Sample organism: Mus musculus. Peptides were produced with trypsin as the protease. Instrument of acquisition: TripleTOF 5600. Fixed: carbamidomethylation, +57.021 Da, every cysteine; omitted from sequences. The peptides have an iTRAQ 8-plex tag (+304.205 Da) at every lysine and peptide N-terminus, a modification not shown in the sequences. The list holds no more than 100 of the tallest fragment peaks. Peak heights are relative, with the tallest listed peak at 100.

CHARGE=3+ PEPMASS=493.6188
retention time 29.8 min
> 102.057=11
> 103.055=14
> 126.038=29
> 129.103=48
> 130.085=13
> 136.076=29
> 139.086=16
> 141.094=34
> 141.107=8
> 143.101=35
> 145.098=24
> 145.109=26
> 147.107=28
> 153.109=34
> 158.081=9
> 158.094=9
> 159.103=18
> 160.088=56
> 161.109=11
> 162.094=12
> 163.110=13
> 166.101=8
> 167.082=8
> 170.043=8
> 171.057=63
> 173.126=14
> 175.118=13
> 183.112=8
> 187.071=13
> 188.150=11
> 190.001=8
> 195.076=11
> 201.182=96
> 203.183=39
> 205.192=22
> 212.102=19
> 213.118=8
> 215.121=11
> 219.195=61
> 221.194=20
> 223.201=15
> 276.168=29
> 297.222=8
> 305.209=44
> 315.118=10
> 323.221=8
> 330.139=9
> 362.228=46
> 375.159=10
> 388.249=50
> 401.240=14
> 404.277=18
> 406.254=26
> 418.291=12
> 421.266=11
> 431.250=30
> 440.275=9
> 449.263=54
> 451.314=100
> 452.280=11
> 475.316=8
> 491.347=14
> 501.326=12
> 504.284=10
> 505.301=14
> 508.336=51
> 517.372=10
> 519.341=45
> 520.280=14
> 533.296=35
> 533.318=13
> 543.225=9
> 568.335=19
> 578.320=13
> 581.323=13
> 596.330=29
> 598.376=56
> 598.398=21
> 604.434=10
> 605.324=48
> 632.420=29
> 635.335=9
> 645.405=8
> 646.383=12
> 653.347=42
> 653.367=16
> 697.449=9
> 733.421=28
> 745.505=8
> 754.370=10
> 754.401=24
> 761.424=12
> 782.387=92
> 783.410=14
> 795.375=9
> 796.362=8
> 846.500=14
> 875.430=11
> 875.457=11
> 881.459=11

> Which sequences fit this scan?
GSFGEVFK (confidence 0.99)

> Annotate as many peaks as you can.
451.314  y1
598.376  y2
697.449  y3
362.228  b1
449.263  b2
596.330  b3
653.347  b4
782.387  b5
881.459  b6
431.250  b2-H2O
578.320  b3-H2O
635.335  b4-H2O
421.266  a2
568.335  a3
754.401  a5
305.209  cleaved tag

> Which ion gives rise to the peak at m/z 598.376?
The annotation at m/z 598.376 is y2, which stands for the last 2 residues (FK), charge 1+.

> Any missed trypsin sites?
None.

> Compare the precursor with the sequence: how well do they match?
A theoretical m/z of 493.6203 puts the error at -3.0 ppm.

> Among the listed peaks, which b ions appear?
b1, b2, b3, b4, b5 and b6.